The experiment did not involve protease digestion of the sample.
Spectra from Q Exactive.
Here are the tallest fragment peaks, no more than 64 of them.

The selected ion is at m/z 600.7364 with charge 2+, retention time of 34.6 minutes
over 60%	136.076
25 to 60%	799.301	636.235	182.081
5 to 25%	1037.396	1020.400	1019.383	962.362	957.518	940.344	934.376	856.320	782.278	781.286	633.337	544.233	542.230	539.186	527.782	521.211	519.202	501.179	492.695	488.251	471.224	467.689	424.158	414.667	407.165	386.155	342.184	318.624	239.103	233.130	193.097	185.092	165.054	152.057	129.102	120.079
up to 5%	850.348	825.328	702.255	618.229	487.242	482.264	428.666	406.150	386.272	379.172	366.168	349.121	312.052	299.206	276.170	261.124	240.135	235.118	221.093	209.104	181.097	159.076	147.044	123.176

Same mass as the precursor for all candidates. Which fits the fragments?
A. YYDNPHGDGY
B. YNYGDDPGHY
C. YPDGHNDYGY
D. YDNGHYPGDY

Best fit: C

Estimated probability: 99%
Peak assignments: 136.076 imm(Y), 799.301 b_7, 182.081 y_1, 636.235 internal PDGHND, 239.103 y_2, 1037.396 y_9, 1019.383 b_9, 781.286 b_7-H2O, 940.344 y_8, 424.158 internal DGHN, 782.278 b_7-NH3, 233.130 a_2, 407.165 internal PDGH, 519.202 y_9++, 521.211 internal PDGHN, 962.362 b_8, 261.124 b_2, 221.093 y_2-H2O